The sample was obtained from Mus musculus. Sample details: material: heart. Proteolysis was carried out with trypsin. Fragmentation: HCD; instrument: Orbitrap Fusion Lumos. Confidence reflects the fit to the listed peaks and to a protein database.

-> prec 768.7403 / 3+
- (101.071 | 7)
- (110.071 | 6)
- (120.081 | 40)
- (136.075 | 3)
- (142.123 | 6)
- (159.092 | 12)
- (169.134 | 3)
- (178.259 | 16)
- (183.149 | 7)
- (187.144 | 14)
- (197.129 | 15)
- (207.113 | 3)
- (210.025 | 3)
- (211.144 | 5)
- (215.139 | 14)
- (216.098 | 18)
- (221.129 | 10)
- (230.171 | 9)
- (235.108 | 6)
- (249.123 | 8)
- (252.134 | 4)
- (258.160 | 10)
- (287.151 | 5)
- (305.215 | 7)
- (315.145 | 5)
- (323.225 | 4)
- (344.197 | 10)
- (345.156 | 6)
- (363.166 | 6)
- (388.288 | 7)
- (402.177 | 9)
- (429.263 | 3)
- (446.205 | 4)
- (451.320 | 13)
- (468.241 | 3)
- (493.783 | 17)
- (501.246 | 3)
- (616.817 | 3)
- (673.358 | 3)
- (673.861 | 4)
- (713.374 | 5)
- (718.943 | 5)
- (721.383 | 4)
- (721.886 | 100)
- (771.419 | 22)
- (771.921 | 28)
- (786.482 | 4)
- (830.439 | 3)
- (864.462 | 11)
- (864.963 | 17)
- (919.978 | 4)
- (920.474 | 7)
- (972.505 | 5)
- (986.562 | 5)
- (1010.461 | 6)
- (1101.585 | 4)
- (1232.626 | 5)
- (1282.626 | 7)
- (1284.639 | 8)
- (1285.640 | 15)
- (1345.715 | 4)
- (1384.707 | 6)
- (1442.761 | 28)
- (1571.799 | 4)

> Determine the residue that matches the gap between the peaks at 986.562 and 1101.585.
A difference of 115.023 is observed; it matches aspartate (D), residue mass 115.027.

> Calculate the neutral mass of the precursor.
First m/z − 1.00728, then × 3: 2303.199 Da.

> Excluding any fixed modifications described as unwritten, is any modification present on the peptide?
Yes, it bears a TMTpro tag on K16.

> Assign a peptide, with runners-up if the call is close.
ITFSQWVPLMDESYRK[TMTpro] (0.99)

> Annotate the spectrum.
* 101.071 = Imm-Q
* 120.081 = Imm-F
* 136.075 = Imm-Y
* 159.092 = Imm-W
* 183.149 = int. PL-28
* 187.144 = a2
* 197.129 = b2-18
* 207.113 = int. FS-28
* 211.144 = int. PL
* 215.139 = b2
* 216.098 = int. SQ
* 221.129 = int. TF-28
* 235.108 = int. FS
* 249.123 = int. TF
* 287.151 = int. QW-28
* 305.215 = tag ion
* 315.145 = int. QW
* 344.197 = b3-18
* 345.156 = int. FSQ-18
* 363.166 = int. FSQ
* 402.177 = int. SQW
* 429.263 = y4(2+)
* 451.320 = y1
* 493.783 = y5(2+)
* 501.246 = int. SQWV
* 616.817 = y7(2+)
* 673.358 = y8(2+)
* 673.861 = y8(2+) 13C
* 713.374 = y9-17(2+)
* 721.886 = y9(2+)
* 771.419 = y10(2+)
* 771.921 = y10(2+) 13C
* 864.462 = y11(2+)
* 864.963 = y11(2+) 13C
* 919.978 = y12-17(2+)
* 920.474 = y12-17(2+) 13C
* 986.562 = y5
* 1101.585 = y6
* 1232.626 = y7
* 1345.715 = y8
* 1442.761 = y9

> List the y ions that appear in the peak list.
y1, y4, y5, y6, y7, y8, y9, y10 and y11.